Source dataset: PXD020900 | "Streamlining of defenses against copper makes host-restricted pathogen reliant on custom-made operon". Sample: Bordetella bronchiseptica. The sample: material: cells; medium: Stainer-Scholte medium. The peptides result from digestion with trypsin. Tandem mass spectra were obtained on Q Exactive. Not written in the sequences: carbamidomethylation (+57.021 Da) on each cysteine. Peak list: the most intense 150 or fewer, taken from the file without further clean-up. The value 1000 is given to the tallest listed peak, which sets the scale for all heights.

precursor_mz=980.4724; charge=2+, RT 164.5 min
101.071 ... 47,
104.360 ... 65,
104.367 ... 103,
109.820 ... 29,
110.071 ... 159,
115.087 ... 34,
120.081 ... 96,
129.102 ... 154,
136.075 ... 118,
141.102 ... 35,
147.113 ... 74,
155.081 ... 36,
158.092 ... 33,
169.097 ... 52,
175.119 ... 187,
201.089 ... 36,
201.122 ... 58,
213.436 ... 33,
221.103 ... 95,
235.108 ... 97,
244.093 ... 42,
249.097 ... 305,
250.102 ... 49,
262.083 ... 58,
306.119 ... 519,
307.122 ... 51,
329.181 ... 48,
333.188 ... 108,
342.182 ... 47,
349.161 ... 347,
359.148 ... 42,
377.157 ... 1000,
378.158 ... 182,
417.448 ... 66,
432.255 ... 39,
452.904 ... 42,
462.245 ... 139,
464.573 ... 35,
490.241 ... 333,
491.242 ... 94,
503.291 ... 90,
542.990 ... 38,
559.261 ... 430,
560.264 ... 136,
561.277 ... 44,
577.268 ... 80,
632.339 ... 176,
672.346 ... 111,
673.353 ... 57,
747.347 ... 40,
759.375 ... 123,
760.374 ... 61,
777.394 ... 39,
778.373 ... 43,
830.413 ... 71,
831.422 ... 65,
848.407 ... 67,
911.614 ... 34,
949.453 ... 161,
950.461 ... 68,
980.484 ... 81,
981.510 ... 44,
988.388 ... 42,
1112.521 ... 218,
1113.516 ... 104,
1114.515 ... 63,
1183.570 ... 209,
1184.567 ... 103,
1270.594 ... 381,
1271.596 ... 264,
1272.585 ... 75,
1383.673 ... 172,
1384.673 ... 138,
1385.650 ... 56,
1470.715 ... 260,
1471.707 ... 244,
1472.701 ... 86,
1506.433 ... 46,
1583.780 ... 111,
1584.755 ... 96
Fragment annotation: 175.119 y1 +R | 333.188 y3 +AS | 432.255 y4 +V | 503.291 y5 +A | 632.339 y6 +E | 848.407 y8 +TD | 949.453 y9 +T | 1183.570 y11 +AY | 1270.594 y12 +S | 1383.673 y13 +L | 1470.715 y14 +S | 1583.780 y15 +L | 249.097 b2 +[-17.0265]-QH | 306.119 b3 +G | 377.157 b4 +A | 490.241 b5 +L | 577.268 b6 +S | 777.394 b8 +LS | 1112.521 b11 +AYT | 158.092 y1-NH3 | 359.148 b4-H2O | 559.261 b6-H2O | 672.346 b7-H2O | 759.375 b8-H2O | 830.413 b9-H2O | 221.103 a2 | 349.161 a4 | 462.245 a5 | 201.122 int LS | 235.108 int AY | 329.181 int GALS | 101.071 Imm-Q | 110.071 Imm-H | 136.075 Imm-Y | 250.102 b2 iso1 | 307.122 b3 iso1 | 378.158 b4 iso1 | 491.242 b5 iso1 | 560.264 b6-H2O iso1 | 673.353 b7-H2O iso1 | 760.374 b8-H2O iso1 | 831.422 b9-H2O iso1 | 950.461 y9 iso1 | 1113.516 b11 iso1 | 1114.515 b11 iso2 | 1184.567 y11 iso1 | 1271.596 y12 iso1 | 1384.673 y13 iso1 | 1471.707 y14 iso1 | 1472.701 y14 iso2
Putative peptide: [-17.0265]-QHGALSLSAYTTDEAVASR [very strong, 99%]
Molecular formula: C83H130N24O31
Bond coverage: 14 of 18
Organism: Bordetella bronchiseptica
Observed mass: 1958.930 Da
Order not fixed by the main ion series: Q1-H2, A9-Y10, T12-D13, A17-S18